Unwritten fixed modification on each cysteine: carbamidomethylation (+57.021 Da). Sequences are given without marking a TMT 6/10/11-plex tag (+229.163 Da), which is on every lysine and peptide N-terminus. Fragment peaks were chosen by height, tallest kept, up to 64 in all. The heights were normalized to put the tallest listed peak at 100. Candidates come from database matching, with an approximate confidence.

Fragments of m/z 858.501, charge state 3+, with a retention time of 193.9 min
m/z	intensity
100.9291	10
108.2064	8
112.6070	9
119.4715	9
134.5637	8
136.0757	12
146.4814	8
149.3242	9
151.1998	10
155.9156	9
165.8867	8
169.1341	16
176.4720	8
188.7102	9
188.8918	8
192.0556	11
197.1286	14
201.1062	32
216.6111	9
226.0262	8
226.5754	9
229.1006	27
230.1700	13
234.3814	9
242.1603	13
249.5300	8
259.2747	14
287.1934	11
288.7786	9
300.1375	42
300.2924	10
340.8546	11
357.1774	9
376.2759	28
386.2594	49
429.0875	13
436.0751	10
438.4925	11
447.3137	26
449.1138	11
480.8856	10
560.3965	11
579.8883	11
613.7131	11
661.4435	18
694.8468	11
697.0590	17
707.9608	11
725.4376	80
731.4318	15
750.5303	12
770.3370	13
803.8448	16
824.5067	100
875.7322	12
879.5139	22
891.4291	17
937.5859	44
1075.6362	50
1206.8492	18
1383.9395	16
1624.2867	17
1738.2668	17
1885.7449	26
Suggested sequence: GVPIEVIPMAYVPVSMTIAK
Probability correct: 99%
Theoretical neutral mass: 2572.4778 Da | Cleavages seen: 11 of 19 | Measured neutral mass: 2572.481 Da | Order not fixed by the main ion series: P3-E5, P8-V12, P13-V14, S15-M16
Fragment annotation: imm. Y (136.0757), internal VP-CO (169.1341), internal VP (197.1286), internal PM-CO (201.1062), internal PM (229.1006), intact tag (230.1700), b1 (287.1934), internal PMA (300.1375), y1 (376.2759), b2 (386.2594), y2 (447.3137), y3 (560.3965), y4 (661.4435), b5 (725.4376), b6 (824.5067), y6 (879.5139), b7 (937.5859), y8 (1075.6362)

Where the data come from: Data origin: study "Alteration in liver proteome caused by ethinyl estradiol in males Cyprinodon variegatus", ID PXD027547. Organism(s): Cyprinodon variegatus. Recorded for this sample: run type: fraction series; material: liver; sex: male; TMT mix: 5 ethinyl estradiol 100 ng/L pools and 5 solvent control (DMSO) pools; time: 7 days exposure. Protease for the digest: trypsin. Mass spectrometer: LTQ Orbitrap Elite.